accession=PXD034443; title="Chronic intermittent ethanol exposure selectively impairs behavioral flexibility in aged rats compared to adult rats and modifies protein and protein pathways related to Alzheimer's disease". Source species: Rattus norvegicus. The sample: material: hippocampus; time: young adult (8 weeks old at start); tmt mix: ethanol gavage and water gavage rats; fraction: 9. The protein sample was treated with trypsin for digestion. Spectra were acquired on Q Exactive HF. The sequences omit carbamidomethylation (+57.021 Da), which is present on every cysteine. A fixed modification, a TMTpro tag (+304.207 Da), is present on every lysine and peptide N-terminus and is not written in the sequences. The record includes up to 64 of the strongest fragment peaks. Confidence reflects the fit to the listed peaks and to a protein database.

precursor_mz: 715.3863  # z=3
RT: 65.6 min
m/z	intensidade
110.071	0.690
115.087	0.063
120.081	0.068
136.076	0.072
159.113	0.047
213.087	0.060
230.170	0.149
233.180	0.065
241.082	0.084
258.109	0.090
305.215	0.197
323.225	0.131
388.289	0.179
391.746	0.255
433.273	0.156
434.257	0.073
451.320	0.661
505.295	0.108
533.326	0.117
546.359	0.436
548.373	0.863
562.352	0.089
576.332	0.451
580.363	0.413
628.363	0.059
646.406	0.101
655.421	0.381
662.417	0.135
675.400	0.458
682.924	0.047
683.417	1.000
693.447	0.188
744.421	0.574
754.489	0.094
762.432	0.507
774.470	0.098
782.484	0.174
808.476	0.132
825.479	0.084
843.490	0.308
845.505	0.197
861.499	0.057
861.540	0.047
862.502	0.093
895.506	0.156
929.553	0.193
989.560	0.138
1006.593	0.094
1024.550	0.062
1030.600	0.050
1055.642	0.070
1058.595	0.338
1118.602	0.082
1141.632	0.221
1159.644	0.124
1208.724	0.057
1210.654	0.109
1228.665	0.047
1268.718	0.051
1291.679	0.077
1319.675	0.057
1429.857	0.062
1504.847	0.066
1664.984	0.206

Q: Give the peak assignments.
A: y1+ at 451.320, y2+ at 548.373, y3+ at 662.417, y4+ at 825.479, b1+ at 433.273, b2+ at 546.359, b3+ at 683.417, b4+ at 782.484, b4++ at 391.746, b5+ at 929.553, b6+ at 1058.595, b7+ at 1159.644, b8+ at 1319.675, b7-H2O+ at 1141.632, a3+ at 655.421, a4+ at 754.489, a6+ at 1030.600, a8+ at 1291.679, imm H at 110.071, imm F at 120.081, imm Y at 136.076, intact tag at 305.215

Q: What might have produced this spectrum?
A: QLHVFETCYNPK (99%)

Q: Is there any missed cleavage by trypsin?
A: No missed sites.

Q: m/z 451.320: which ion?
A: Peak at m/z 451.320, assigned y1+: the last residue (K), charge 1+.

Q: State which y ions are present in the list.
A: y1, y2, y3 and y4.

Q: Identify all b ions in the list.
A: b1, b2, b3, b4, b5, b6, b7 and b8.